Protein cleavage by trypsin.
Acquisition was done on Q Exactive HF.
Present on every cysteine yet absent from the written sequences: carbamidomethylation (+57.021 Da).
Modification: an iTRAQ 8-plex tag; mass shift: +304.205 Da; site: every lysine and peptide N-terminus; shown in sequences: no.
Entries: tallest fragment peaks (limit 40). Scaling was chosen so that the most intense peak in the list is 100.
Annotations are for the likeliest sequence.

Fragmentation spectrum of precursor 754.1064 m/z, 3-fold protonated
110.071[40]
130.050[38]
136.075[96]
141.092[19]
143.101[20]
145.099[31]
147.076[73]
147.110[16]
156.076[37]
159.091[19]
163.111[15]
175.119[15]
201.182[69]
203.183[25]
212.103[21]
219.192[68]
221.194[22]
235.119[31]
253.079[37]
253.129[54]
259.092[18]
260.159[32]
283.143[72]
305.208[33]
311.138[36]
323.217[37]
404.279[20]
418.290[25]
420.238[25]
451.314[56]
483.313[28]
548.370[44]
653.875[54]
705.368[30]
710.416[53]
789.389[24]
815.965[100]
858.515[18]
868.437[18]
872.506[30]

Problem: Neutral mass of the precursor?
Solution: First m/z − 1.00728, then × 3: 2259.297 Da.

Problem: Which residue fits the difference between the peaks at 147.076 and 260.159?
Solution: They sit 113.083 apart, and that matches leucine or isoleucine (L/I) (residue mass 113.084).

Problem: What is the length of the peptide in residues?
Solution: 15 amino acid residues.

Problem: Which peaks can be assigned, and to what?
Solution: 130.050 = y1-NH3, 147.076 = y1, 260.159 = y2, 420.238 = b1, 483.313 = b3++, 653.875 = b6++, 710.416 = b7++, 815.965 = b9++, 872.506 = b10++

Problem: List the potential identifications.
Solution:
1. DIKPEDLPNIVGTLQ (99%)

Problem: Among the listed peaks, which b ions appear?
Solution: b1, b3, b6, b7, b9 and b10.

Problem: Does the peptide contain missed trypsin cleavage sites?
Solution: Zero missed sites.

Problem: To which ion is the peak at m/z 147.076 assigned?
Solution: The m/z 147.076 peak is y1, meaning the last residue (Q), charge 1+.